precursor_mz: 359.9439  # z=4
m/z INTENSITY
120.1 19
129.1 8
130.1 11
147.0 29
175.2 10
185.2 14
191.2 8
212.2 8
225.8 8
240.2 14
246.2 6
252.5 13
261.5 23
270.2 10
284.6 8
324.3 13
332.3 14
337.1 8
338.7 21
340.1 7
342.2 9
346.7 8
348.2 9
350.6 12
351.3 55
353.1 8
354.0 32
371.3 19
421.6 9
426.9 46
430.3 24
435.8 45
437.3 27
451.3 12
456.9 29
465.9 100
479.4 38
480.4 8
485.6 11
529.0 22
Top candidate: KHDSVEYVFGKK (secure)
Modifications: none; Calculated mass: 1435.7460 Da; Error: +0.4 ppm; Share of listed intensity explained: 32%; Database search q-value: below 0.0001; Source protein: 2-oxoglutarate dehydrogenase E1 component (odhA, A6QGW6); Location: 477-488; Organism: Staphylococcus aureus; Measured neutral mass: 1435.746 Da
Peak assignments:
435.8 → y7^2
479.4 → y4
147.0 → y1
430.3 → b7^2
529.0 → y9^2
120.1 → immonium F
371.3 → y6^2
332.3 → y3
485.6 → y8^2
191.2 → b3^2
480.4 → y4+i
129.1 → y1-H2O

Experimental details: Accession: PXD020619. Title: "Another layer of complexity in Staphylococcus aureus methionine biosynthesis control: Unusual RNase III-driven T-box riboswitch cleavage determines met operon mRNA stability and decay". Origin (species): Staphylococcus aureus subsp. aureus str. Newman. Experimental condition: strain: Newman; material: cells; medium: chemically defined medium without methionine; treatment: methionine addition after methionine deprivation; dose: 10 mM methionine; time: 60 min after methionine addition; method: Orbitrap Elite, label-free. Digestion of the proteins employed trypsin. The experiment used CID for fragmentation. Fragment m/z values are accurate only to about 0.5.